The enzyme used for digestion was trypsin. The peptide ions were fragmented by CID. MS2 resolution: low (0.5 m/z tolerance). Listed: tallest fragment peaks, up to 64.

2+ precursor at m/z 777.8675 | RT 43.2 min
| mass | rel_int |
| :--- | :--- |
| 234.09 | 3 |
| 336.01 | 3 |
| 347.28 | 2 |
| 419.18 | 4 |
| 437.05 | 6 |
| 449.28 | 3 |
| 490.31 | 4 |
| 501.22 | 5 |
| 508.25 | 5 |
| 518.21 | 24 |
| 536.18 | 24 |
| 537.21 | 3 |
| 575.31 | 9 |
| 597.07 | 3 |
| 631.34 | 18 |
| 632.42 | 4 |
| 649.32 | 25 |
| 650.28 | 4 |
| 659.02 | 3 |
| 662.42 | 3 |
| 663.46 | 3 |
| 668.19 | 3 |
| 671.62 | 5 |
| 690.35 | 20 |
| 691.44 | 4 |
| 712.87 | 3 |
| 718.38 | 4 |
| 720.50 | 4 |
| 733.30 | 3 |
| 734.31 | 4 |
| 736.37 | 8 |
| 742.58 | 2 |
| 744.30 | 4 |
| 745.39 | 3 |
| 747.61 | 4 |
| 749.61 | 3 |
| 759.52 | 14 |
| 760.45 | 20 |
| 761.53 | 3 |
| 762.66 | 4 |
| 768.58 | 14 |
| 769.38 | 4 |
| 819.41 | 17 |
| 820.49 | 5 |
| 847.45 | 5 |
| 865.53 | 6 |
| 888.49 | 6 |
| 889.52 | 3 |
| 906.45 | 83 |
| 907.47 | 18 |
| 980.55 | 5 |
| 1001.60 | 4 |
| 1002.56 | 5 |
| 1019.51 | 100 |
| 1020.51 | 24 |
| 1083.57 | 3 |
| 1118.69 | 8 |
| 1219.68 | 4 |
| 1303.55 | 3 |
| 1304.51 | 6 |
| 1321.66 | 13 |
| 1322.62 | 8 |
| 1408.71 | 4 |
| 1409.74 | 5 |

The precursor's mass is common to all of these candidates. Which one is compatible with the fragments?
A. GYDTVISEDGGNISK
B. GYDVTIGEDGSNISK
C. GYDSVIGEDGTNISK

Choice A, GYDTVISEDGGNISK. The b and y ions that match come to 21 for A, 13 for B and 9 for C.

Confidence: 99%
Identified fragments: 234.09 is y2, 336.01 is b3, 347.28 is y3, 419.18 is b4-H2O, 437.05 is b4, 508.25 is a5, 518.21 is b5-H2O, 536.18 is b5, 537.21 is b5+i, 575.31 is y6, 631.34 is b6-H2O, 632.42 is b6-H2O+i, 649.32 is b6, 650.28 is b6+i, 690.35 is y7, 691.44 is y7+i, 718.38 is b7-H2O, 736.37 is b7, 768.58 is precursor-H2O^2, 819.41 is y8, 820.49 is y8+i, 847.45 is b8-H2O, 865.53 is b8, 888.49 is y9-H2O, 889.52 is y9-H2O+i, 906.45 is y9, 907.47 is y9+i, 980.55 is b9, 1001.60 is y10-H2O, 1002.56 is y10-NH3, 1019.51 is y10, 1020.51 is y10+i, 1118.69 is y11, 1219.68 is y12, 1303.55 is b13-H2O, 1304.51 is b13-NH3, 1321.66 is b13, 1322.62 is b13+i, 1408.71 is b14